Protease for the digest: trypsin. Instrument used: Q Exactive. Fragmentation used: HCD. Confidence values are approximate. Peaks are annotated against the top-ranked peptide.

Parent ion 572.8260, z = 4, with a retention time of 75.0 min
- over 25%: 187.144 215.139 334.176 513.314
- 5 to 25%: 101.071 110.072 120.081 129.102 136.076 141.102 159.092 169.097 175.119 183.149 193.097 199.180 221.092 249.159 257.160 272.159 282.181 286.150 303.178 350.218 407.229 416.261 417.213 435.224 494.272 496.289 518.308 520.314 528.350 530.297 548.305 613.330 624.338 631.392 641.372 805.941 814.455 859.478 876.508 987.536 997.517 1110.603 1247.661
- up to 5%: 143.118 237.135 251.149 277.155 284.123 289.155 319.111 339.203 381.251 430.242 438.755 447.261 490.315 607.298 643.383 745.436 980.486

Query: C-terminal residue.
The residue is arginine (R).

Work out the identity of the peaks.
175.119 = y1 +R | 303.178 = y2 +Q | 416.261 = y3 +L | 513.314 = y4 +P | 257.160 = y4++ | 641.372 = y5 +Q | 997.517 = y8 +NNQ | 1110.603 = y9 +I | 1247.661 = y10 +H | 624.338 = y10++ | 814.455 = y14++ | 215.139 = b2 +TL | 272.159 = b3 +G | 435.224 = b4 +Y | 548.305 = b5 +I | 286.150 = y2-NH3 | 496.289 = y4-NH3 | 980.486 = y8-NH3 | 805.941 = y14-NH3++ | 417.213 = b4-H2O | 530.297 = b5-H2O | 643.383 = b6-H2O | 187.144 = a2 | 407.229 = a4 | 520.314 = a5 | 141.102 = internal PA-CO | 169.097 = internal PA | 193.097 = internal GY-CO | 221.092 = internal GY | 237.135 = internal VH | 249.159 = internal YI-CO | 251.149 = internal HI | 277.155 = internal YI | 282.181 = internal LPA | 334.176 = internal LGY | 339.203 = internal QPL | 350.218 = internal IVH | 381.251 = internal PAIV | 447.261 = internal LGYI | 518.308 = internal PAIVH | 631.392 = internal PAIVHI | 101.071 = Q immonium | 110.072 = H immonium | 136.076 = Y immonium

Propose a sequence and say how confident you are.
  TLGYILPAIVHINNQQPLQR [0.99]

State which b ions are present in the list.
b2, b3, b4 and b5.

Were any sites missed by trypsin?
There are none.